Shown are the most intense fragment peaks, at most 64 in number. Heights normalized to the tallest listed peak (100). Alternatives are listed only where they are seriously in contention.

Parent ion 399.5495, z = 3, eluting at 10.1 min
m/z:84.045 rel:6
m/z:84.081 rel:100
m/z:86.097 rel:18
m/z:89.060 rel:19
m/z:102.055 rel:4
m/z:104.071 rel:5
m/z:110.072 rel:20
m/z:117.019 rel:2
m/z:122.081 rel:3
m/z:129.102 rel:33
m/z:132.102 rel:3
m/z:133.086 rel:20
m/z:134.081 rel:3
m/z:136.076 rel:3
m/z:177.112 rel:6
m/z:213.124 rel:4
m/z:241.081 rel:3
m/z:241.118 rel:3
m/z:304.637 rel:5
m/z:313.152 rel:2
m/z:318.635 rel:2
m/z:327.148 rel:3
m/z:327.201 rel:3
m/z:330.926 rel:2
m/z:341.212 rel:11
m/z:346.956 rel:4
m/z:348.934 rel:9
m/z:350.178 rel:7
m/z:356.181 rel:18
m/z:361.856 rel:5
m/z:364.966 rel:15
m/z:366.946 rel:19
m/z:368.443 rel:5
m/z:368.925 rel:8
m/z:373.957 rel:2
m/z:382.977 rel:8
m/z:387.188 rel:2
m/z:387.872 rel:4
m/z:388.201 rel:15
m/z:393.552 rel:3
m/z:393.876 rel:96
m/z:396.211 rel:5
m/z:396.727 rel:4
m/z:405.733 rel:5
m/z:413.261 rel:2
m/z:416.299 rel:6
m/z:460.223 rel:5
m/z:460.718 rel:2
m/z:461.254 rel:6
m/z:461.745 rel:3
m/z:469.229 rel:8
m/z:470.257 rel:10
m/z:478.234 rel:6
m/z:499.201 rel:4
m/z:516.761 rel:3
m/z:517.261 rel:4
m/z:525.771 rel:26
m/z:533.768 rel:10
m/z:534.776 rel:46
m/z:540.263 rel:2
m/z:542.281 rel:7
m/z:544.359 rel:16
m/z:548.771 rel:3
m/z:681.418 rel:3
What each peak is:
  132.10 y1 +L
  416.30 y3 +RK
  544.36 y4 +Q
  681.42 y5 +H
  341.21 y5++
  405.73 y6++ +E
  470.26 y7++ +E
  534.78 y8++ +E
  387.19 b3 +KEE
  327.15 b5++ +EH
  469.23 b7++ +QR
  396.73 y6-H2O++
  461.25 y7-H2O++
  461.75 y7-NH3++
  525.77 y8-H2O++
  241.12 b2-NH3
  499.20 b4-NH3
  318.64 b5-NH3++
  460.22 b7-H2O++
  460.72 b7-NH3++
  393.55 prec-H2O+++
  393.88 prec-NH3+++
  413.26 int(QRK)
  84.05 imm. E-H2O
  84.08 imm. K-NH3
  86.10 imm. L/I
  102.06 imm. E
  110.07 imm. H
Top candidate: KEEEHQRKL (prob. 99%)
Elemental formula: C50H85N17O17
Backbone bonds with an ion: 8 of 8
Protein's organism: Homo sapiens
Stretches of unproven order: none

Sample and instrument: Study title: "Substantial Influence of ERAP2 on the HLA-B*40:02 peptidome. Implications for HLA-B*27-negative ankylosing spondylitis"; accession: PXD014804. The sample is from Homo sapiens. Protease treatment was omitted before the peptides were measured. Instrument: Q Exactive; fragmentation: HCD.